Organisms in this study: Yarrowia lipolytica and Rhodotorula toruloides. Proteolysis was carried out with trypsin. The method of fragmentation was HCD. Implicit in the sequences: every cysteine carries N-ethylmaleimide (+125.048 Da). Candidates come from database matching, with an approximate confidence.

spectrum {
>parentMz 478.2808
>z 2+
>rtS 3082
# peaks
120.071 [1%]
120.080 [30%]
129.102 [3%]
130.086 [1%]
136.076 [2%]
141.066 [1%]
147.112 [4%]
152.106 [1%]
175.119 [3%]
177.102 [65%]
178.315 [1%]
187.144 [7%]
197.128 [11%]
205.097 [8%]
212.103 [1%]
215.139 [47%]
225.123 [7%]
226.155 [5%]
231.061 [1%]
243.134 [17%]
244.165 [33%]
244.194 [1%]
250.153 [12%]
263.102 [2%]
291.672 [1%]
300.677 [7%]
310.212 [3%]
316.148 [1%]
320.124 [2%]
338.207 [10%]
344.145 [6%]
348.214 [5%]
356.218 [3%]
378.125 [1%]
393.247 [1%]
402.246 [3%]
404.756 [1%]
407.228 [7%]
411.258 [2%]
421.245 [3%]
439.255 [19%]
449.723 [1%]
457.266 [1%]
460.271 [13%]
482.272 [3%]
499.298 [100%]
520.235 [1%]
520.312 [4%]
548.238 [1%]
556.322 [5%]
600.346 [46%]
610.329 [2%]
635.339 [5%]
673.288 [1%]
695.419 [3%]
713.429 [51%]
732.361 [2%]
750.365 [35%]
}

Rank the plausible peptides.
Q(+0.98)LLTPNLR
Confidence: 99%

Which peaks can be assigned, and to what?
  499.298 y4
  713.429 y6
  215.139 a2
  600.346 y5
  439.255 b4-H2O
  243.134 b2
  250.153 y4^2+
  338.207 b3-H2O
  300.677 y5^2+
  225.123 b2-H2O
  348.214 y6-H2O^2+
  402.246 y3
  175.119 y1
  482.272 y4-NH3
  695.419 y6-H2O
  356.218 b3
  457.266 b4
  212.103 internal PN
  404.756 y7-H2O^2+
  291.672 y5-H2O^2+

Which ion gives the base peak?
m/z 499.298 is identified as y4, representing the last 4 residues (PNLR), charge 1+.